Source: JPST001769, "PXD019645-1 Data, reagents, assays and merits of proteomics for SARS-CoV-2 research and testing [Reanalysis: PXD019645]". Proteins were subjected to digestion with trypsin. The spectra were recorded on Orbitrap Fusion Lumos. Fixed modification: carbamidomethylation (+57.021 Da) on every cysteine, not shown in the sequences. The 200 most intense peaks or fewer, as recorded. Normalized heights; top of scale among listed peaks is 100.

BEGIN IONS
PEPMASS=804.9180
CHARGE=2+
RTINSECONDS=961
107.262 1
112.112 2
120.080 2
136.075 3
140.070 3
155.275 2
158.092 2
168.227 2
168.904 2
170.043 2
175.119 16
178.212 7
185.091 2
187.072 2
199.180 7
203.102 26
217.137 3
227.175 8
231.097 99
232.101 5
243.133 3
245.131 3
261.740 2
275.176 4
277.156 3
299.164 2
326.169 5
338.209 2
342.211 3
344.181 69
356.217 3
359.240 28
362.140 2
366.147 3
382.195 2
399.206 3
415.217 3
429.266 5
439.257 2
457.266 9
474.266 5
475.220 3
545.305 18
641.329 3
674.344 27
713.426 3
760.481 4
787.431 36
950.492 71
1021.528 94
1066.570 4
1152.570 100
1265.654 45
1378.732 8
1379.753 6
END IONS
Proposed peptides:
- TELLMAYLEADALR | 99%
Modifications: none
Calculated mass: 1607.8229 Da
Error: -0.9 ppm
Cleavages seen: 11 of 13
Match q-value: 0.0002
Order not fixed by the main ion series: T1-E2, A12-L13
Interpreted peaks: 1152.570 = y10, 231.097 = b2, 1021.528 = y9, 950.492 = y8, 344.181 = b3, 1265.654 = y11, 787.431 = y7, 359.240 = y3, 674.344 = y6, 203.102 = a2, 545.305 = y5, 175.119 = y1, 457.266 = b4, 227.175 = int. LL, 1378.732 = y12, 199.180 = int. LL-28, 232.101 = b2 isotope, 326.169 = b3-18, 474.266 = y4, 366.147 = int. MAY, 243.133 = int. EL, 342.211 = y3-17, 356.217 = int. ELL, 217.137 = int. LM-28, 641.329 = b6-18, 277.156 = int. YL, 245.131 = int. LM, 136.075 = immonium Y, 338.209 = int. ELL-18, 439.257 = b4-18, 187.072 = int. AD, 158.092 = y1-17